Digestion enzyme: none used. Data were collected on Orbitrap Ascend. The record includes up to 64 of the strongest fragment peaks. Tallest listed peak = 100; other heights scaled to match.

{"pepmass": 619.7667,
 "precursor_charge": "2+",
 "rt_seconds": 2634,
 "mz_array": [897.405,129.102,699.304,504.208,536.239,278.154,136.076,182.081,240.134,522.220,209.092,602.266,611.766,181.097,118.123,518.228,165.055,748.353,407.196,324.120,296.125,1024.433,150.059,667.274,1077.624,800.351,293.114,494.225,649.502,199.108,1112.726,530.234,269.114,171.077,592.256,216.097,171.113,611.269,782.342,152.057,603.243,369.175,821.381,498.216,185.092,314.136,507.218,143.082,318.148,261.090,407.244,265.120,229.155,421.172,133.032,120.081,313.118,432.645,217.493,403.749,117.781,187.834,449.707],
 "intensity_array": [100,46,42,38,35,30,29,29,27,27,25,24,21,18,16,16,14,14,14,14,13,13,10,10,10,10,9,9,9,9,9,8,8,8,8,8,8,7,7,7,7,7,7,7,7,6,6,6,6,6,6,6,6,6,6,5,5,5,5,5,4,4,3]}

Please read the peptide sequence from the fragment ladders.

Precursor record: m/z 619.7667 | charge 2+ | neutral mass 1237.519 Da.

Beginning at water plus a proton (19.018), read the y ions from the C-terminus:
y1 150.059: +131.041 = M
y2 278.154: +128.095 = K
y3 407.196: +129.042 = E
y4 536.239: +129.043 = E
y5 699.304: +163.065 = Y
y6 800.351: +101.047 = T
y7 897.405: +97.054 = P
Interval from the last y ion to the full peptide (MH+): 341.12 = a stretch that the mass alone does not identify

What the steps support is [gap 341.12]PTYEEKM; they leave the rest open.

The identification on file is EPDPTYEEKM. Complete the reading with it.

EPD weighs 341.122, for the gap of 341.12.
The peptide's calculated mass is 1237.517 Da.

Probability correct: 0.99
Ion assignments: 897.405 y7 | 699.304 y5 | 536.239 y4 | 278.154 y2 | 136.076 imm Y | 522.220 b5-H2O | 209.092 b2-H2O | 518.228 y4-H2O | 748.353 int PTYEEK | 407.196 y3 | 324.120 b3-H2O | 150.059 y1 | 800.351 y6 | 293.114 int YE | 199.108 a2 | 782.342 y6-H2O | 314.136 a3 | 265.120 int TY | 421.172 b4-H2O